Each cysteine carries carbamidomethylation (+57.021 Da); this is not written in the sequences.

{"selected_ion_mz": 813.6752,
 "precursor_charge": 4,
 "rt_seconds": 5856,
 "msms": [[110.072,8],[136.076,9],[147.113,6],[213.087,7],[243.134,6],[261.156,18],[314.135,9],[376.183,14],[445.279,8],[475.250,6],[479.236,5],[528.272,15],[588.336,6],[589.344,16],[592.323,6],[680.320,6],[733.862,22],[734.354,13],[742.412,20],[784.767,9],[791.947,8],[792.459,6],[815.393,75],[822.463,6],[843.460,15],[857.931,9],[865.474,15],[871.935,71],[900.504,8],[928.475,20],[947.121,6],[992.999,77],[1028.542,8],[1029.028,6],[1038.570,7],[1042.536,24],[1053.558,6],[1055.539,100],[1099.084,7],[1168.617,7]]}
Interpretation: DRHRDFPDVLSGAYIIEVIPDTPAEAGGLK [highly likely]
PTMs: none
Molecular formula: C145H227N39O46
Theoretical neutral mass: 3250.6622 Da
Mass error: +2.9 ppm
Explained intensity: 74%
Backbone bonds with an ion: 12 of 29
Protein match: Serine protease HTRA1 (Htra1, Q9R118)
Location: 400-429
Species: Mus musculus
Residues the ladder does not order: D1-D5, F6-A13, P20-D21, P23-E25, A26-L29
Fragment ions:
immonium H 110.072
immonium Y 136.076
y1 147.113
internal PD 213.087
internal IE 243.134
internal PDT 314.135
y5 445.279
y11 2+ 528.272
b5 680.320
b13 2+ 733.862
y8 742.412
b14 2+ 815.393
y9 843.460
b15 2+ 871.935
b16 2+ 928.475
b17 2+ 992.999
b18 2+ 1042.536
y11 1055.539
b19 2+ 1099.084
y12 1168.617

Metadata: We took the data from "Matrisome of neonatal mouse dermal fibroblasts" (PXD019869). This one is from Mus musculus. Conditions of this sample: material: extracellular matrix deposited by neonatal dermal fibroblasts; genotype: wild type; extract: decellularized matrix, urea solubilized, deglycosylated, Lys-C/trypsin digest. Digestion protease: trypsin. The mass spectrometer used for acquisition was LTQ Orbitrap Velos.